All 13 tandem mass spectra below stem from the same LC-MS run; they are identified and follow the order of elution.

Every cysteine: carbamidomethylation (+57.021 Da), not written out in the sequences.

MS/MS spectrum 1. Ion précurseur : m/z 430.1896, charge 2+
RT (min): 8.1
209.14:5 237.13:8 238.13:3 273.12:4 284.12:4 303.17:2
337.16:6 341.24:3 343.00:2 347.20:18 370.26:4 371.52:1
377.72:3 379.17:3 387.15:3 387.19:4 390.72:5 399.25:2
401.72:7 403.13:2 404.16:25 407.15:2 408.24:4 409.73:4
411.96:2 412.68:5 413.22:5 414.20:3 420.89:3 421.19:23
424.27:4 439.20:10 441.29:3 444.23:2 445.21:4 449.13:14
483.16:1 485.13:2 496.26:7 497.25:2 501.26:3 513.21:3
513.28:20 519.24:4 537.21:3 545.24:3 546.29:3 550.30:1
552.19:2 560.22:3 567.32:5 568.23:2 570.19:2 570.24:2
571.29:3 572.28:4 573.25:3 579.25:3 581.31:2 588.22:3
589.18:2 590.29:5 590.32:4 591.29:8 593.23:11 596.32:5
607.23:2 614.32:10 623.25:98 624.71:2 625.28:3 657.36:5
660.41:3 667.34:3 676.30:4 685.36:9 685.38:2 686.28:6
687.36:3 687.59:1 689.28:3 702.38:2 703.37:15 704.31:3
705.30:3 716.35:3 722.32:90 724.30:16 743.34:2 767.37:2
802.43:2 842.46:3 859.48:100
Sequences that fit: {"HVSDMDR": "fairly high, 85%"}
Mods: none; Error: -0.9 ppm; Explained intensity: 39%; Protein: Acetyltransferase, GNAT family (CCNA_00859, A0A0H3C7Z7); Organism: Caulobacter vibrioides; Stretches of unproven order: S3-D4, D6-R7
Peak labels:
421.19  y3
623.25  y5
722.32  y6
237.13  b2
439.20  b4
570.24  b5
273.12  y2-17
404.16  y3-17
704.31  y6-18
209.14  a2
449.13  int SDMD

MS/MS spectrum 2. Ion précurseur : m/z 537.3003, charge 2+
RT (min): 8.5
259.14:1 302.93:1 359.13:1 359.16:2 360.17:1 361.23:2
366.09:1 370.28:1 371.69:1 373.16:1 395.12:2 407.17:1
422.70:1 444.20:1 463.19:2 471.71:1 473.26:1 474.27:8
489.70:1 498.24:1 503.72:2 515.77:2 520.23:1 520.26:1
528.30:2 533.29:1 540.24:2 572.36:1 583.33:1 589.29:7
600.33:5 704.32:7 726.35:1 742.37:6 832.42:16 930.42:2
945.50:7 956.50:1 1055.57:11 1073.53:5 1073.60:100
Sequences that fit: {"KLKDDPTTR": "high, 99%"}
Mods: none; Error: -1.5 ppm; Explained intensity: 74%; Protein: Response regulator PleD (pleD, B8GZM2); Organism: Caulobacter vibrioides; Stretches of unproven order: P6-R9
Peak labels:
474.27  y4
589.29  y5
704.32  y6
832.42  y7
945.50  y8
473.26  y8^2
370.28  b3
600.33  b5
259.14  y2-17
528.30  parent-18^2
1073.60  parent
359.16  int KDD

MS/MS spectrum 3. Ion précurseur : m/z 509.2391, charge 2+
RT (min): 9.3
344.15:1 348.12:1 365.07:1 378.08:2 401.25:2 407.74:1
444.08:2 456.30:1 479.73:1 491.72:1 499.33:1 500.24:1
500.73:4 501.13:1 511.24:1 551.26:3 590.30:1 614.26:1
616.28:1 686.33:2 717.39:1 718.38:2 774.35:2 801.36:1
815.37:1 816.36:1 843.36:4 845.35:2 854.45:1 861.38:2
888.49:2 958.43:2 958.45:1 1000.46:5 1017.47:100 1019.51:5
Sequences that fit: {"RSGSYYER": "fairly high, 90%"}
Mods: none; Error: -3.8 ppm; Explained intensity: 73%; Protein: Uncharacterized protein (CCNA_03119, A0A0H3CBG2); Organism: Caulobacter vibrioides; Stretches of unproven order: G3-Y5, Y6-E7
Peak labels:
774.35  y6
861.38  y7
551.26  b5
843.36  b7
815.37  a7
500.24  parent-18^2
500.73  parent-17^2
1017.47  parent

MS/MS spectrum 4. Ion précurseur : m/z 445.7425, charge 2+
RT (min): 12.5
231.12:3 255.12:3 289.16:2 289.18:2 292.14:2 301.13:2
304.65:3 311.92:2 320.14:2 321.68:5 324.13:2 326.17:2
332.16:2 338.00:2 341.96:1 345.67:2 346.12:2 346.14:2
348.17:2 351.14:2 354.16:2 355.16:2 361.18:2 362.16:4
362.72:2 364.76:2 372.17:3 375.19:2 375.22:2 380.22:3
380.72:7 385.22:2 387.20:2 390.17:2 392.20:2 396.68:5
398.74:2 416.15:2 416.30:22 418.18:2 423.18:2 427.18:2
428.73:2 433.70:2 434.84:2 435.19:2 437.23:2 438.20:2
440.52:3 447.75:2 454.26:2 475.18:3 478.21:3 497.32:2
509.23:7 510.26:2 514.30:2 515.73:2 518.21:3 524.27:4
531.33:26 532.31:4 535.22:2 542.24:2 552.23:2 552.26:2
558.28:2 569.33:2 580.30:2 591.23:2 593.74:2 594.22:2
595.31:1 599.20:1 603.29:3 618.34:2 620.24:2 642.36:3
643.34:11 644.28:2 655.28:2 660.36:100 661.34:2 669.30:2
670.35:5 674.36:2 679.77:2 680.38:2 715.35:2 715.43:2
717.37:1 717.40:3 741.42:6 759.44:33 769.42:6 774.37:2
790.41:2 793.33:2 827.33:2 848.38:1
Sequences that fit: {"MVEDKIR": "high, 99%"}
Mods: none; Error: +1.5 ppm; Explained intensity: 53%; Protein: 6,7-dimethyl-8-ribityllumazine synthase 2 (ribH2, Q9A8J4); Organism: Caulobacter vibrioides; Stretches of unproven order: I6-R7
Peak labels:
416.30  y3
531.33  y4
660.36  y5
759.44  y6
380.22  y6^2
231.12  b2
475.18  b4
603.29  b5
514.30  y4-17
642.36  y5-18
643.34  y5-17
321.68  y5-18^2
741.42  y6-18
437.23  parent-17^2

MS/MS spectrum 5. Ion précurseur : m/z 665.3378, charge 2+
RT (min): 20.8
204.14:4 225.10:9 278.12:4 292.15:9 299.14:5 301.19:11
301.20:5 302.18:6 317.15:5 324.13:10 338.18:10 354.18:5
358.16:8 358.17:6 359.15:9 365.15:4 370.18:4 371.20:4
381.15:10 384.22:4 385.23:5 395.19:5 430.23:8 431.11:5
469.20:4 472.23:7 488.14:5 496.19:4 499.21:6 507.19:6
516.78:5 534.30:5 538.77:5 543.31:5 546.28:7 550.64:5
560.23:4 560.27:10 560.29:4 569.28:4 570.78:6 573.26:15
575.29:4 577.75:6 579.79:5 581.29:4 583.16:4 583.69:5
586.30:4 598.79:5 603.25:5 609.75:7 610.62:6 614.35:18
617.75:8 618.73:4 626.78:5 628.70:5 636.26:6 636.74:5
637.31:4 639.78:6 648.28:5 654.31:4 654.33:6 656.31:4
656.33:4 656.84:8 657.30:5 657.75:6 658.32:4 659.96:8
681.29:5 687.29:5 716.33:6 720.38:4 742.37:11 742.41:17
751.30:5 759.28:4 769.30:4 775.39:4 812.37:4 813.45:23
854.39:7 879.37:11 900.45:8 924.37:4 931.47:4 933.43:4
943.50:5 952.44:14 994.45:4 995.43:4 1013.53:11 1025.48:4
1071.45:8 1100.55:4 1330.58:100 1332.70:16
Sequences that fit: {"ASASAEAQALEPGK": "high, 99%"}
Mods: none; Error: +2.9 ppm; Explained intensity: 19%; Protein: TldD/PmbA family protein (CCNA_02915, A0A0H3CB00); Organism: Caulobacter vibrioides; Stretches of unproven order: A1-S2, A5-E6, G13-K14
Peak labels:
204.14  y2
301.19  y3
430.23  y4
543.31  y5
614.35  y6
742.41  y7
813.45  y8
1013.53  y10
1100.55  y11
586.30  y12^2
317.15  b4
716.33  b8
900.45  b10
299.14  b4-18
499.21  b6-18
656.33  parent-18^2

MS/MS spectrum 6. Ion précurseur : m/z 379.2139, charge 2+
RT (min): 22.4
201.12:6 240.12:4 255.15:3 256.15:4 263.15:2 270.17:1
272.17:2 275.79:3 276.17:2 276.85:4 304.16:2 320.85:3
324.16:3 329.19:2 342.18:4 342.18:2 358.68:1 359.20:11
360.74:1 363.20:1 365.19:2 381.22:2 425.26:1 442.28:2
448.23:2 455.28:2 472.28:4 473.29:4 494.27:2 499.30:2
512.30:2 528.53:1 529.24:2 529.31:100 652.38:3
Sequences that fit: {"DLGISPR": "high, 98%"}
Mods: none; Error: +0.3 ppm; Explained intensity: 68%; Protein: Two-component response regulator FixJ (fixJ, A0A0H3C6K9); Organism: Caulobacter vibrioides; Stretches of unproven order: D1-L2, P6-R7
Peak labels:
272.17  y2
359.20  y3
472.28  y4
529.31  y5
255.15  y2-17
342.18  y3-17
381.22  b4-18
201.12  a2

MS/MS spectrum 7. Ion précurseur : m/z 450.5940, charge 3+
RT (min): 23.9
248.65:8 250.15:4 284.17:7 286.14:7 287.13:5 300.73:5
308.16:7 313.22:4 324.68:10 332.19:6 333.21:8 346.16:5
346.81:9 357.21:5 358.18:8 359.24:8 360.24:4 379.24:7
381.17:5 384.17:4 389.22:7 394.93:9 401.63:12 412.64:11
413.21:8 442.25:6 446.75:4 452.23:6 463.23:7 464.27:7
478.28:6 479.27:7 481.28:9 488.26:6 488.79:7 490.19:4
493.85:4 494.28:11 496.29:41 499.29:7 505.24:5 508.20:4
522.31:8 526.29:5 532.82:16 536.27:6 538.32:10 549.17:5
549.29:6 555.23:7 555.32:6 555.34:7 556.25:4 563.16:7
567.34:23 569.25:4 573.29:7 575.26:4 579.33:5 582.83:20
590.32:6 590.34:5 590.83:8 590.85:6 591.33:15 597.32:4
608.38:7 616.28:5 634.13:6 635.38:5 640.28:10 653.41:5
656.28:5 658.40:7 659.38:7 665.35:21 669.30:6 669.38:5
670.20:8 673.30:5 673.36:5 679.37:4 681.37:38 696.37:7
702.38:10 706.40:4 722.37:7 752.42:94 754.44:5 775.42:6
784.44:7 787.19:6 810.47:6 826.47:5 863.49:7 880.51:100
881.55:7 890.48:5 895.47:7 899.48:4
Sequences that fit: {"GLDALKANAHLAR": "high, 99%"}
Mods: none; Error: +2.0 ppm; Explained intensity: 40%; Protein: Alanine dehydrogenase (CCNA_03689, A0A0H3CC84); Organism: Caulobacter vibrioides; Stretches of unproven order: G1-L2, A4-L5, L11-R13
Peak labels:
359.24  y3
496.29  y4
248.65  y4^2
567.34  y5
284.17  y5^2
681.37  y6
752.42  y7
880.51  y8
532.82  y10^2
590.34  y11^2
286.14  b3
669.38  b7
479.27  y4-17
863.49  y8-17
488.79  y9-17^2
579.33  b12-18^2

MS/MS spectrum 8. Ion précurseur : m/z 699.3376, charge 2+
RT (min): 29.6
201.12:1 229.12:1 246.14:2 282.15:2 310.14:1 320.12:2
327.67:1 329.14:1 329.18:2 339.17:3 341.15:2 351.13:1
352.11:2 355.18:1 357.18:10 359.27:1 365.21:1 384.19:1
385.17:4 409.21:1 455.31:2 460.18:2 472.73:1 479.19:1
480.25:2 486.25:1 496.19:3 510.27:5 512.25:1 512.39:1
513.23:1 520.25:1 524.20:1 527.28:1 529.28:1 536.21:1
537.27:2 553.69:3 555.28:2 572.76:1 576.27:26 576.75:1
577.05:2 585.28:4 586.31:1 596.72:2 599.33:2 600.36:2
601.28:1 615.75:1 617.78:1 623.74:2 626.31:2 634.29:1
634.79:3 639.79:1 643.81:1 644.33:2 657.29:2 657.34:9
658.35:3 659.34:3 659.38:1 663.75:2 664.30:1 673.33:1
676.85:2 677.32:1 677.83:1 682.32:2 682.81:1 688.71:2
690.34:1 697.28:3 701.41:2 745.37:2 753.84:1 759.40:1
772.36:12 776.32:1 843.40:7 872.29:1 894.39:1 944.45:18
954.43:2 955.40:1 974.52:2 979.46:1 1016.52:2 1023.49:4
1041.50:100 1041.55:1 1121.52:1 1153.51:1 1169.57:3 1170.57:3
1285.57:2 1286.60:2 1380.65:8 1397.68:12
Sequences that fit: {"IDQPTADFTYAR": "high, 99%"}
Mods: none; Error: -1.2 ppm; Explained intensity: 67%; Protein: DUF72 domain-containing protein (CCNA_03207, A0A0H3CBQ6); Organism: Caulobacter vibrioides; Stretches of unproven order: I1-D2, T9-R12
Peak labels:
510.27  y4
657.34  y5
772.36  y6
843.40  y7
944.45  y8
472.73  y8^2
1041.50  y9
1169.57  y10
585.28  y10^2
229.12  b2
357.18  b3
555.28  b5
626.31  b6
1023.49  y9-18
512.25  y9-18^2
576.27  y10-18^2
634.29  y11-17^2
339.17  b3-18
537.27  b5-18
201.12  a2
329.18  a3
527.28  a5
690.34  parent-18^2
1397.68  parent
341.15  int DQP
385.17  int PTAD
1170.57  y10 iso1

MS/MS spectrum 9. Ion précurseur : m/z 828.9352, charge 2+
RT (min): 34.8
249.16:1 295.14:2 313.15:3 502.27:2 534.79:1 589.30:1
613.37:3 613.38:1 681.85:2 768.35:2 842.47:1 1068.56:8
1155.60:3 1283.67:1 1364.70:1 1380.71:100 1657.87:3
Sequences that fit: {"YIPGASPETQPLLDR": "fairly high, 90%"}
Mods: none; Error: +2.4 ppm; Explained intensity: 93%; Protein: Lysine--tRNA ligase (lysS, B8GXH3); Organism: Caulobacter vibrioides; Stretches of unproven order: Y1-I2, G4-A5, P7-E8, T9-Q10, P11-R15
Peak labels:
613.37  y5
842.47  y7
1068.56  y9
534.79  y9^2
1155.60  y10
1283.67  y12
1380.71  y13
502.27  b5
589.30  b6
681.85  y13-18^2
249.16  a2
313.15  int PGAS

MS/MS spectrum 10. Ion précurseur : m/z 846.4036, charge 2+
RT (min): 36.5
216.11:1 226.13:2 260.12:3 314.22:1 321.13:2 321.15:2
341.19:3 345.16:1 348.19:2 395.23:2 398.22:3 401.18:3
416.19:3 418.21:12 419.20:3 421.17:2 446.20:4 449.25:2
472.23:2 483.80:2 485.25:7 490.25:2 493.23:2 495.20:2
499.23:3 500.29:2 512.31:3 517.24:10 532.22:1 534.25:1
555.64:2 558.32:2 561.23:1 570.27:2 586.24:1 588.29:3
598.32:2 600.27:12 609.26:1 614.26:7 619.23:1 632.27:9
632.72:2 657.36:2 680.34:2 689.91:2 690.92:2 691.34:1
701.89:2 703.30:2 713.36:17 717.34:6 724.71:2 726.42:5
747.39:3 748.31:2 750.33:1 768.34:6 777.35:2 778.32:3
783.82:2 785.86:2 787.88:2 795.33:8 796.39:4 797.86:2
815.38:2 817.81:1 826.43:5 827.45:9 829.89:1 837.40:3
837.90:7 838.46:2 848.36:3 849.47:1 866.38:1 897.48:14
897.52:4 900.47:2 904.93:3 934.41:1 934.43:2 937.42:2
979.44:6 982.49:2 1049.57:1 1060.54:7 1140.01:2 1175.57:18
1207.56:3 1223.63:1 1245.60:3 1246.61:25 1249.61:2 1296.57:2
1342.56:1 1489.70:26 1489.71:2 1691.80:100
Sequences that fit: {"TTGWADYALLDSGHGK": "high, 99%"}
Mods: none; Error: -1.4 ppm; Explained intensity: 63%; Protein: Methyltransferase (CCNA_01246, A0A0H3C7H4); Organism: Caulobacter vibrioides; Stretches of unproven order: G3-W4, H14-K16
Peak labels:
341.19  y3
398.22  y4
485.25  y5
600.27  y6
713.36  y7
826.43  y8
897.48  y9
1060.54  y10
1175.57  y11
588.29  y11^2
1246.61  y12
1489.71  y14
446.20  b4
517.24  b5
632.27  b6
795.33  b7
866.38  b8
979.44  b9
1207.56  b11
499.23  b5-18
614.26  b6-18
848.36  b8-18
418.21  a4
837.40  parent-18^2
837.90  parent-17^2
1691.80  parent
345.16  int TGW
348.19  int YAL
416.19  int TGWA
421.17  int ADYA

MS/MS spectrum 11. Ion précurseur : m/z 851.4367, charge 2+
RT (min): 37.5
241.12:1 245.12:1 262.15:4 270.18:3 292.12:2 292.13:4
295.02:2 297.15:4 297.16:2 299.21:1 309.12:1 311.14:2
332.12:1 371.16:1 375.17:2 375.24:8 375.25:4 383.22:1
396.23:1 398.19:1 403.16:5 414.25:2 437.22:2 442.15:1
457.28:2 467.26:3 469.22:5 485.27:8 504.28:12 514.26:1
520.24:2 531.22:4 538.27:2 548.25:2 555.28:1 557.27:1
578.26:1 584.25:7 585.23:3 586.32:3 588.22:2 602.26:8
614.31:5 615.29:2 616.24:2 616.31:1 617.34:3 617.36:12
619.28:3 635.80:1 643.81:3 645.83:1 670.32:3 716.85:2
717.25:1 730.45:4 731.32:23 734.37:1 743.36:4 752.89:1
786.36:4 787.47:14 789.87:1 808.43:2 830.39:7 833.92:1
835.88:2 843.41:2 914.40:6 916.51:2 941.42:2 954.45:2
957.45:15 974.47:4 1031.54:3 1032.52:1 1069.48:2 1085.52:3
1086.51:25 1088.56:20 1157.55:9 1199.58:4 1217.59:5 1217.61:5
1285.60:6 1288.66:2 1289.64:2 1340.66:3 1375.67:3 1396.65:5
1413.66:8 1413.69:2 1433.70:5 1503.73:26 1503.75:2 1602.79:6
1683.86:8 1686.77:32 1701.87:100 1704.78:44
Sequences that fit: {"VVAGSAEGDEGLLELSR": "high, 99%"}
Mods: none; Error: +0.4 ppm; Explained intensity: 44%; Protein: Histidine--tRNA ligase (hisS, Q9A2P3); Organism: Caulobacter vibrioides; Stretches of unproven order: S5-A6, S16-R17
Peak labels:
262.15  y2
375.24  y3
504.28  y4
617.36  y5
730.45  y6
787.47  y7
916.51  y8
1031.54  y9
1088.56  y10
1217.61  y11
1375.67  y13
716.85  y14^2
1503.73  y15
1602.79  y16
270.18  b3
485.27  b6
614.31  b7
786.36  b9
1085.52  b12
1199.58  y11-18
743.36  y15-18^2
396.23  b5-18
467.26  b6-18
457.28  a6
586.32  a7
1701.87  parent

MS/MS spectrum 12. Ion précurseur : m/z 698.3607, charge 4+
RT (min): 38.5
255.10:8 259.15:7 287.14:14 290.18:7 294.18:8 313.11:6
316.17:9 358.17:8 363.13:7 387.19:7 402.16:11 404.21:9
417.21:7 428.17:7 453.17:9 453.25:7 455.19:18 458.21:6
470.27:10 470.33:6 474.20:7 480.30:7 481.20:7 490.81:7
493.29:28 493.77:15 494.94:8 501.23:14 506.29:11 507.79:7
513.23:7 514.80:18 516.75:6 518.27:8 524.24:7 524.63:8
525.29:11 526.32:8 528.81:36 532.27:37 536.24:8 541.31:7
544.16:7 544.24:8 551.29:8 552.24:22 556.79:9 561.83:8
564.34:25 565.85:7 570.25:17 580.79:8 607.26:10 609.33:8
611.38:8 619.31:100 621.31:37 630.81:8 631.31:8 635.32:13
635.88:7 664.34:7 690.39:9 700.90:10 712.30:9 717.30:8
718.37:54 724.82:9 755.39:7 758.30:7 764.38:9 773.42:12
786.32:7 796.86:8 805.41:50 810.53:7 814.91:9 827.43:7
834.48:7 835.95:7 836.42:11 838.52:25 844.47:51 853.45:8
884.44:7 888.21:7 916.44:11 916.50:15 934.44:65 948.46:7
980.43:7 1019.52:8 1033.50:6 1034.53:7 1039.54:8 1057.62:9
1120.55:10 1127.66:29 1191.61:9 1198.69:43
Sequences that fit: {"VITVRPTAFAAAAEGGSASVESVSGADAAK": "fairly high, 90%"}
Mods: none; Error: -2.1 ppm; Explained intensity: 43%; Protein: Electron transfer flavoprotein subunit alpha (CCNA_00763, A0A0H3C7R1); Organism: Caulobacter vibrioides; Stretches of unproven order: V1-A8, A13-A18, G25-A26, D27-K30
Peak labels:
404.21  y4
532.27  y6
619.31  y7
718.37  y8
805.41  y9
934.44  y10
1033.50  y11
1120.55  y12
796.86  y18^2
838.52  b8
493.29  b9^2
528.81  b10^2
1127.66  b11
564.34  b11^2
1198.69  b12
835.95  b18^2
387.19  y4-17
916.44  y10-18
630.81  y14-18^2
631.31  y14-17^2
827.43  b18-17^2
417.21  int PTAF

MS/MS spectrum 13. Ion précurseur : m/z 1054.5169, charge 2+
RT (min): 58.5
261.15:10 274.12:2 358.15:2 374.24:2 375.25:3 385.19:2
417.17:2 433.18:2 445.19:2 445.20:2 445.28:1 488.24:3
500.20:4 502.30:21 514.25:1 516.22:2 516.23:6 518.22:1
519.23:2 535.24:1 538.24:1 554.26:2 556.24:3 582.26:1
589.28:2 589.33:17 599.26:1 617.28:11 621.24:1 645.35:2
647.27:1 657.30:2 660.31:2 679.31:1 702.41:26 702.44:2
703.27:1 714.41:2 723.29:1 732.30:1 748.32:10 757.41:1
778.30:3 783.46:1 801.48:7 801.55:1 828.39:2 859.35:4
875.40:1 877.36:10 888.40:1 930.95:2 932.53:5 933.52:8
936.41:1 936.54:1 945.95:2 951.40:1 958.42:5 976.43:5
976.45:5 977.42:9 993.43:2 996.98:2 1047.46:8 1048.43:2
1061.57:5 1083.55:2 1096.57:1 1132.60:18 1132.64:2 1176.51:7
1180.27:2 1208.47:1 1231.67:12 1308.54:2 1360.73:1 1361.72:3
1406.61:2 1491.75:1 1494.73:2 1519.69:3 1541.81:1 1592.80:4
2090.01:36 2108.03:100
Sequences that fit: {"VTDEATMEVAEMVLSGAINK": "high, 99%"}
Mods: none; Error: +0.7 ppm; Explained intensity: 69%; Protein: Acetylglutamate kinase (argB, B8GYF5); Organism: Caulobacter vibrioides; Stretches of unproven order: V1-E4, N19-K20
Peak labels:
261.15  y2
374.24  y3
445.28  y4
502.30  y5
589.33  y6
702.41  y7
801.48  y8
932.53  y9
1061.57  y10
1132.60  y11
1231.67  y12
1360.73  y13
1491.75  y14
1592.80  y15
445.20  b4
516.23  b5
617.28  b6
748.32  b7
877.36  b8
976.43  b9
1047.46  b10
1176.51  b11
1406.61  b13
1519.69  b14
783.46  y8-18
945.95  y18-17^2
599.26  b6-18
859.35  b8-18
958.42  b9-18
589.28  a6
2108.03  parent
433.18  int EATM

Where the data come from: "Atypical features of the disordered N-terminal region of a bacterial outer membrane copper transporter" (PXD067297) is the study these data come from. The sample was sourced from Caulobacter vibrioides NA1000. Conditions of this sample: strain: NA1000; medium: PYE. Proteins were proteolysed with trypsin. Instrument = timsTOF Pro.